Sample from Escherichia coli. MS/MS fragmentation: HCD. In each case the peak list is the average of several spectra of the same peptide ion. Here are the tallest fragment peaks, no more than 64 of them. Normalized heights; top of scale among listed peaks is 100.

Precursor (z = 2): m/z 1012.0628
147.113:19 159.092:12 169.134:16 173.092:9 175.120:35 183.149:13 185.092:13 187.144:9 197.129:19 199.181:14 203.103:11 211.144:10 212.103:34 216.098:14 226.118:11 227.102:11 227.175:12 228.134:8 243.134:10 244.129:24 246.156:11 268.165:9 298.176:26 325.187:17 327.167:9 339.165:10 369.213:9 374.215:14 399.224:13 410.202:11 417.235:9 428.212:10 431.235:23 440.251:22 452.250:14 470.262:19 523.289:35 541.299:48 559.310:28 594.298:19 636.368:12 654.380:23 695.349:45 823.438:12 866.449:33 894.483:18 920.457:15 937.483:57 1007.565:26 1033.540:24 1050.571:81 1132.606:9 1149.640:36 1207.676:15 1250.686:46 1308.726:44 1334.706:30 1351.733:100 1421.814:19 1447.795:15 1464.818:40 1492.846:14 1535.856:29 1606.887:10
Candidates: {"TTLTAAITTVLAK[+43.0058]TYGGAAR": "99%"}
PTMs: carbamylation on K13
Calculated mass: 2022.1110 Da
Share of listed intensity explained: 64%
Bonds covered: 16 of 19
Residues the ladder does not order: L3-T4, G17-A18
Matched peaks: 173.092 (int. TA), 175.120 (y1), 185.092 (b2-H2O), 203.103 (b2), 226.118 (int. TAA-H2O), 244.129 (int. TAA), 246.156 (y2), 298.176 (b3-H2O), 374.215 (y4), 399.224 (b4-H2O), 417.235 (b4), 431.235 (y5), 470.262 (b5-H2O), 541.299 (b6-H2O), 559.310 (b6), 594.298 (y6), 654.380 (b7-H2O), 695.349 (y7), 866.449 (y8), 920.457 (y9-NH3), 937.483 (y9), 1033.540 (y10-NH3), 1050.571 (y10), 1132.606 (y11-NH3), 1149.640 (y11), 1250.686 (y12), 1334.706 (y13-NH3), 1351.733 (y13), 1447.795 (y14-NH3), 1464.818 (y14), 1535.856 (y15), 1606.887 (y16)